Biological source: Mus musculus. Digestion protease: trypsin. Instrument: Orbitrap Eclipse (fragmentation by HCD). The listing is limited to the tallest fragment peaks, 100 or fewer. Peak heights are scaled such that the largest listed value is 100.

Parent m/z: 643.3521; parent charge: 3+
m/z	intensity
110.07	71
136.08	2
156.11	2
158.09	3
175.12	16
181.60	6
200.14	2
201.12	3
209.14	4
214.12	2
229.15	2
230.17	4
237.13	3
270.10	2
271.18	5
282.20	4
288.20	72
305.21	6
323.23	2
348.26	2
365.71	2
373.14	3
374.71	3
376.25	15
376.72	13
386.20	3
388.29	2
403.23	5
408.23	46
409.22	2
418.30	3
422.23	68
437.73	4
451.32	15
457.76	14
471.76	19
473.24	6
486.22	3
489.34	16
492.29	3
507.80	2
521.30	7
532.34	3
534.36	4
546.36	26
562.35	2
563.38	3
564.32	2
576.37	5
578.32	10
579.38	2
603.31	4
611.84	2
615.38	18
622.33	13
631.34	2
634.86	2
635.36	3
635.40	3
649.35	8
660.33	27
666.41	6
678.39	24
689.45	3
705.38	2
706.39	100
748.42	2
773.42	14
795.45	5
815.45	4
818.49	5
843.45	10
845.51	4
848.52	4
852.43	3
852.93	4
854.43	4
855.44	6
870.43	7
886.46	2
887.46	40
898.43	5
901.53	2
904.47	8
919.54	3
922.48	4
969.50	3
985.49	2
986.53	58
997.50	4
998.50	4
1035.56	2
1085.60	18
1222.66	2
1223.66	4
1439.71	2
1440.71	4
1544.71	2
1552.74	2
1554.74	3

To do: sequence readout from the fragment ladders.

Taking the precursor at m/z 643.3521 with its charge of 3+, we get a neutral mass of 1927.034 Da.

y ladder, starting at 19.018 for water plus a proton, read from the C-terminus:
y1 175.12: +156.10 = R
y2 288.20: +113.08 = L/I
y3 403.23: +115.03 = D
y5 603.31: +200.08 = a gap (could be A + E, in either order)
y6 660.33: +57.02 = G
y7 773.42: +113.09 = L/I
y8 887.46: +114.04 = N
y9 986.53: +99.07 = V
y10 1085.60: +99.07 = V
y11 1222.66: +137.06 = H
y13 1439.71: +217.05 = a gap (could be C(+57.02) + G, in either order)
Taking the last y ion from MH+ leaves 488.33 = a gap (could be A + L/I, after taking off the terminal +304.21, in either order)

b fragments, read from the N-terminus, starting with one proton (1.007):
b1 376.25: +375.24 = A with the terminal +304.21
b2 489.34: +113.09 = L/I
b3 546.36: +57.02 = G
b4 706.39: +160.03 = C(+57.02)
b5 843.45: +137.06 = H

These singly charged ions give only part of the sequence: (+304.21)-ALGC(+57.02)HVVNLG{200.08}DLR. Read L as L or I.

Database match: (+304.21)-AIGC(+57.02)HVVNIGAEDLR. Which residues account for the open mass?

200.08: AE, 200.080 by calculation
Its calculated mass is 1927.027 Da, and the precursor gives 1927.034.

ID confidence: 0.99
Explained peaks: 706.39 b4 | 288.20 y2 | 110.07 Imm-H | 422.23 b5++ | 986.53 y9 | 887.46 y8 | 660.33 y6 | 546.36 b3 | 678.39 a4 | 471.76 b6++ | 1085.60 y10 | 175.12 y1 | 489.34 b2 | 376.25 b1 | 773.42 y7 | 578.32 b8++ | 843.45 b5 | 521.30 b7++ | 870.43 y8-NH3 | 305.21 whole tag | 403.23 y3 | 271.18 y2-NH3 | 815.45 a5 | 209.14 int. HV-CO | 603.31 y5 | 635.36 b9++ 13C | 969.50 y9-NH3 | 158.09 y1-NH3 | 237.13 int. HV | 386.20 y3-NH3 | 373.14 int. GAED | 1222.66 y11 | 348.26 a1 | 634.86 b9++ | 214.12 int. VN | 1439.71 y13